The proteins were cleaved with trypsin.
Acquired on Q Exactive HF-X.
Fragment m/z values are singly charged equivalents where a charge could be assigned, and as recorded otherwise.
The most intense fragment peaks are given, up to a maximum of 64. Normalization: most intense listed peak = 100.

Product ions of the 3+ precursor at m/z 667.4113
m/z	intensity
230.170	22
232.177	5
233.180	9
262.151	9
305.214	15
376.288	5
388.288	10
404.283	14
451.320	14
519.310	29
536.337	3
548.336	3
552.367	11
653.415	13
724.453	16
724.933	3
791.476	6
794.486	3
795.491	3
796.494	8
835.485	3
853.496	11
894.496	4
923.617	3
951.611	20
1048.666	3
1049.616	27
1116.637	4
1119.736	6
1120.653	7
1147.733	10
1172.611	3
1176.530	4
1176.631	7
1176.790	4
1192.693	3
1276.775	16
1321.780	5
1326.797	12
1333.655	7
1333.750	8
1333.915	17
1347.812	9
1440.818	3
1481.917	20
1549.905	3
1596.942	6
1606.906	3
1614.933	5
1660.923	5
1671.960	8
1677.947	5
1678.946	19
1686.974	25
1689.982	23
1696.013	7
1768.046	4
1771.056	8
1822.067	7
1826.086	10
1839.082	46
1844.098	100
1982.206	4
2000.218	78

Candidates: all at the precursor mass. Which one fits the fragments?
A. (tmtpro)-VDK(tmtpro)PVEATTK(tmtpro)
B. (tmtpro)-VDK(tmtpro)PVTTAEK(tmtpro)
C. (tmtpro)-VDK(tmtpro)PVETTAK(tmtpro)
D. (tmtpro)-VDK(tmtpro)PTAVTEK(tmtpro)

A, sequence (tmtpro)-VDK(tmtpro)PVEATTK(tmtpro).

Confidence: 99%
Peak identities: tag ion (305.214), a1 (376.288), b1 (404.283), y1 (451.320), b2 (519.310), y2 (552.367), y3 (653.415), y4 (724.453), b8++ (724.933), y5-H2O (835.485), y5 (853.496), a3 (923.617), b3 (951.611), b4 (1048.666), y7 (1049.616), a5 (1119.736), b5 (1147.733), b6 (1276.775), b7 (1347.812), y8 (1481.917), b9 (1549.905), y9 (1596.942), precursor (2000.218)